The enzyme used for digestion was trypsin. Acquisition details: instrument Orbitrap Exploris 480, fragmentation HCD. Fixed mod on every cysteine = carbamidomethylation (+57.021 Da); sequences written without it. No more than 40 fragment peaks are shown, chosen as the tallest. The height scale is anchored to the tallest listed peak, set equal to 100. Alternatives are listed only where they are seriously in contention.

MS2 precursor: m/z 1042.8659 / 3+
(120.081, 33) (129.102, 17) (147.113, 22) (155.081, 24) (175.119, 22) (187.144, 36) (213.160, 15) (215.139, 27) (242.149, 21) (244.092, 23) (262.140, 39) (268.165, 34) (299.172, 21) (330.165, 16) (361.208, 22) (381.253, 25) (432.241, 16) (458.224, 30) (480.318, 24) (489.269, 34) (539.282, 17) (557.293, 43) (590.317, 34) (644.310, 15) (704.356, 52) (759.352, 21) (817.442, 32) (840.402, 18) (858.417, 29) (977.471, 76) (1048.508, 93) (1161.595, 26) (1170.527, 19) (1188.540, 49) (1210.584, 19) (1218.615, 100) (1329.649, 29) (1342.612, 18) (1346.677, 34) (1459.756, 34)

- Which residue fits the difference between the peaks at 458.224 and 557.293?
  The distance between the peaks is 99.069, which fits the residue mass of valine (V), 99.068.

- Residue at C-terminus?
  Residue: lysine (K).

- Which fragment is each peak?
  147.113 [y1]; 262.140 [y2]; 361.208 [y3]; 432.241 [y4]; 489.269 [y5]; 590.317 [y6]; 704.356 [y7]; 817.442 [y8]; 977.471 [y9]; 1048.508 [y10]; 1161.595 [y11]; 1218.615 [y12]; 1346.677 [y13]; 1459.756 [y14]; 215.139 [b2]; 330.165 [b3]; 458.224 [b4]; 557.293 [b5]; 759.352 [b7]; 858.417 [b8]; 1188.540 [b11]; 1342.612 [b13]; 129.102 [y1-H2O]; 1329.649 [y13-NH3]; 539.282 [b5-H2O]; 840.402 [b8-H2O]; 1170.527 [b11-H2O]; 187.144 [a2]; 155.081 [internal PG]; 213.160 [internal LV]; 242.149 [internal LQ]; 244.092 [internal DQ]; 268.165 [internal PGL]; 299.172 [internal LQG]; 480.318 [internal PGLLV]

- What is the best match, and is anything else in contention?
  TLDQVSDVDNTPGLLVLQGLACLNTGAVDK 0.99

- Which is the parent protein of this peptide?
  Superkiller complex protein 3 (Skic3, F8VPK0), residues 375 to 404; number of other genes with the same peptide: 1.

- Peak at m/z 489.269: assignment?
  Ion: y5. m/z: 489.269. Corresponds to the last 5 residues (GAVDK), charge 1+.